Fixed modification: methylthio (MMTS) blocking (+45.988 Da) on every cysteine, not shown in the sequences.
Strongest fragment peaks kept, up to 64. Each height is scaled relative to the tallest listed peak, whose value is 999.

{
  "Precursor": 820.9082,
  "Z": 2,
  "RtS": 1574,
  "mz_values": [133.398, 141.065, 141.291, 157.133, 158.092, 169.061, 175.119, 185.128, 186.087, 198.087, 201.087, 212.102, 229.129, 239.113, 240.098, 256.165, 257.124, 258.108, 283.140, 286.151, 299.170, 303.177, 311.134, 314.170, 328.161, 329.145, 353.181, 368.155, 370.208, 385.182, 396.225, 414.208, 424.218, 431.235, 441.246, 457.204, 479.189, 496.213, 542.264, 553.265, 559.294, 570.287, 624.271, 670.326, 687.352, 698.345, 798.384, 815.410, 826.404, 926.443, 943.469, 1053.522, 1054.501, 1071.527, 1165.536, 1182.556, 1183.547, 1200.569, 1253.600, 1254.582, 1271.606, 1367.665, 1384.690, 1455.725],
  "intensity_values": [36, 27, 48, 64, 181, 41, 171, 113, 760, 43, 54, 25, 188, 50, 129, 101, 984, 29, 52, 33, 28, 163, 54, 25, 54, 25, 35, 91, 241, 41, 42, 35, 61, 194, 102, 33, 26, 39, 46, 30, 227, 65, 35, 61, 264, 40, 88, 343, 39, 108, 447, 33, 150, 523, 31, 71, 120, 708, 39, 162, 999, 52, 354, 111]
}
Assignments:
175.119 → y1 +R
303.177 → y2 +Q
431.235 → y3 +Q
559.294 → y4 +Q
687.352 → y5 +Q
815.410 → y6 +Q
943.469 → y7 +Q
1071.527 → y8 +Q
1200.569 → y9 +E
1271.606 → y10 +A
1384.690 → y11 +L
1455.725 → y12 +A
186.087 → b2 +NA
257.124 → b3 +A
370.208 → b4 +L
441.246 → b5 +A
570.287 → b6 +E
698.345 → b7 +Q
826.404 → b8 +Q
286.151 → y2-NH3
414.208 → y3-NH3
542.264 → y4-NH3
670.326 → y5-NH3
798.384 → y6-NH3
926.443 → y7-NH3
1054.501 → y8-NH3
1182.556 → y9-H2O
1183.547 → y9-NH3
1253.600 → y10-H2O
1254.582 → y10-NH3
1367.665 → y11-NH3
169.061 → b2-NH3
239.113 → b3-H2O
240.098 → b3-NH3
353.181 → b4-NH3
424.218 → b5-NH3
553.265 → b6-NH3
158.092 → a2
229.129 → a3
157.133 → internal-AL-CO
185.128 → internal-AL
201.087 → internal-AE
256.165 → internal-AAL
258.108 → internal-EQ
311.134 → internal-AEQ-H2O
314.170 → internal-LAE
329.145 → internal-AEQ
385.182 → internal-QQQ
457.204 → internal-AEQQ
Peptide matches:
#1 NAALAEQQQQQQQR: 0.99
Modifications: none
Elemental formula: C65H109N25O25
Theoretical neutral mass: 1639.8026 Da
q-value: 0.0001
Observed mass: 1639.802 Da
Residues the ladder does not order: N1-A2

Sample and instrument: The origin of the sample is Marchantia polymorpha. Digested with trypsin. The instrument in this experiment was Orbitrap Exploris 480; ions were fragmented by HCD.